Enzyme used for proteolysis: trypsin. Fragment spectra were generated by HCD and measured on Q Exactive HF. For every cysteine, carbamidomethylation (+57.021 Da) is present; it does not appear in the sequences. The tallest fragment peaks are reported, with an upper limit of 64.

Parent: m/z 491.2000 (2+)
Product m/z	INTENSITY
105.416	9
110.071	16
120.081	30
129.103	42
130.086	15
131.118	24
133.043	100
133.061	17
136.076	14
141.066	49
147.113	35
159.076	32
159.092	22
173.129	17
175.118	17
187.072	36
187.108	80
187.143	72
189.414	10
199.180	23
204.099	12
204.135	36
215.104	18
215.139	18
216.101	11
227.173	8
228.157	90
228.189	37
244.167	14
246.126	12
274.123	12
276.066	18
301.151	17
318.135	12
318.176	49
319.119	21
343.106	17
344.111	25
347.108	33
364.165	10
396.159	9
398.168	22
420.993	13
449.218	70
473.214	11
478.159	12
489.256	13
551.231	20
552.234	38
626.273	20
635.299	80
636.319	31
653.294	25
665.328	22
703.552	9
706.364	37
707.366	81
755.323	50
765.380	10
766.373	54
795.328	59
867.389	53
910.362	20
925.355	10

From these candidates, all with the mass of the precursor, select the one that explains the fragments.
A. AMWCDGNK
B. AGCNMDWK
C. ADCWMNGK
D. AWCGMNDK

Answer: C
How many b and y ions match? 3 for A, 2 for B, 9 for C and 2 for D.

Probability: 0.99
Fragment ions:
mz,ion
147.113,y1
204.135,y2
318.176,y3
449.218,y4
635.299,y5
795.328,y6
398.168,y6^2
910.362,y7
187.072,b2
129.103,y1-H2O
130.086,y1-NH3
187.108,y2-NH3
301.151,y3-NH3
159.076,a2
478.159,int(CWM)
133.043,imm(C(cam))
159.092,imm(W)